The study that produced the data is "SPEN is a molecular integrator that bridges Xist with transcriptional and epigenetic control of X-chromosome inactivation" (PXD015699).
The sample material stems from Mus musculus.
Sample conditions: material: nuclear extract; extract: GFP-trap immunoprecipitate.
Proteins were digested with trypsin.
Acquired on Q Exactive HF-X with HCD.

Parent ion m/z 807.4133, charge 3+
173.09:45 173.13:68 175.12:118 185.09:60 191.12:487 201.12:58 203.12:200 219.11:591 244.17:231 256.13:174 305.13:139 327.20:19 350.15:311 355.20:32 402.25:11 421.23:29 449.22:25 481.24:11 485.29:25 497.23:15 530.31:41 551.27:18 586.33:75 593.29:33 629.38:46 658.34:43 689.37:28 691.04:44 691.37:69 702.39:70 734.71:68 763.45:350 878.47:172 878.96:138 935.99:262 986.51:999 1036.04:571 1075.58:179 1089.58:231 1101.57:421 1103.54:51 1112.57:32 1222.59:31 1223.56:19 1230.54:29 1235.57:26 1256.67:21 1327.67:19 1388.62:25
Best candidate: AFMVTDDDIRKQEELVQQVR
Match confidence: 0.99
Precursor mass error: +0.6 ppm
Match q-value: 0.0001
Neutral mass: 2419.218 Da
Order taken from the database: A1-F2, I9-L15, Q18-V19
Assignments:
ion	m/z
int VT-CO	173.13
y1	175.12
a2	191.12
int VT	201.12
b2	219.11
b3	350.15
y3	402.25
a4	421.23
b4	449.22
y4	530.31
y5	629.38
y17^3	691.04
y17^3 isotope	691.37
y12^2	763.45
y14^2	878.47
y15^2	935.99
y16^2	986.51
y17^2	1036.04
y18^2	1101.57